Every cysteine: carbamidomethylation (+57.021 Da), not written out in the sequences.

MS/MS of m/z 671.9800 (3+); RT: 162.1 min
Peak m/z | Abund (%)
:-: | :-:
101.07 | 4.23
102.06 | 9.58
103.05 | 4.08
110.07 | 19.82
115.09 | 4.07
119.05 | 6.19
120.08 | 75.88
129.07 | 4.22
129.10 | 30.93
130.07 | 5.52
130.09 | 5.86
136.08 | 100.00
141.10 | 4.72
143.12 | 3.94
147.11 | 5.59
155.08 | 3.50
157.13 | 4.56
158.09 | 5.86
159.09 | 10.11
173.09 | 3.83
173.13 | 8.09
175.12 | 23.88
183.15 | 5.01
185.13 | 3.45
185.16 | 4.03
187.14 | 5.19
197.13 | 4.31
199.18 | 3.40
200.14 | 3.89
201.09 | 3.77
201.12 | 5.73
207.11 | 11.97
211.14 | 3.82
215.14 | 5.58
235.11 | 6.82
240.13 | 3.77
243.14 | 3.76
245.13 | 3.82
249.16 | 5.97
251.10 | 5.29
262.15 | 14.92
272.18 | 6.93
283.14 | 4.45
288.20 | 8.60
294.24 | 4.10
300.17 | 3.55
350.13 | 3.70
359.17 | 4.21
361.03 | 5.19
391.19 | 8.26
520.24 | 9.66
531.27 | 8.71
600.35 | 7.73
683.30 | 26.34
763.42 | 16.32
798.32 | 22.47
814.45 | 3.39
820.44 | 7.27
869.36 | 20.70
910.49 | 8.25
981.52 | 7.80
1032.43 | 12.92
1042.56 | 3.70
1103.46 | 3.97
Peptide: KNMLLYFAYADYEESR as its M+1 isotope
ID confidence: 90%
Modified residues: none | Chemical formula: C92H133N21O28S | Explained intensity: 62% | Bonds covered: 11 of 15 | Organism: Homo sapiens | Observed mass: 2012.918 Da (M+1 peak) | Stretches of unproven order: K1-L5
Fragment annotation:
175.12	y1
262.15	y2
391.19	y3
520.24	y4
683.30	y5
798.32	y6
869.36	y7
1032.43	y8
1103.46	y9
600.35	b5
763.42	b6
910.49	b7
981.52	b8
158.09	y1-NH3
245.13	y2-NH3
207.11	int. AY-CO
235.11	int. AY
350.13	int. YAD
359.17	int. NML
102.06	imm E
120.08	imm F
136.08	imm Y

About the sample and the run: The sample was obtained from Homo sapiens. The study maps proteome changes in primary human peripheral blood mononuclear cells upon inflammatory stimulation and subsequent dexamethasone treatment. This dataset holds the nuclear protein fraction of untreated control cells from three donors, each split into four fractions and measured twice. Sample details: material: peripheral blood mononuclear cells; treatment: untreated control; extract: nuclear proteins; method: Q Exactive LC-MS/MS. Protease used: trypsin. Ions fragmented via HCD.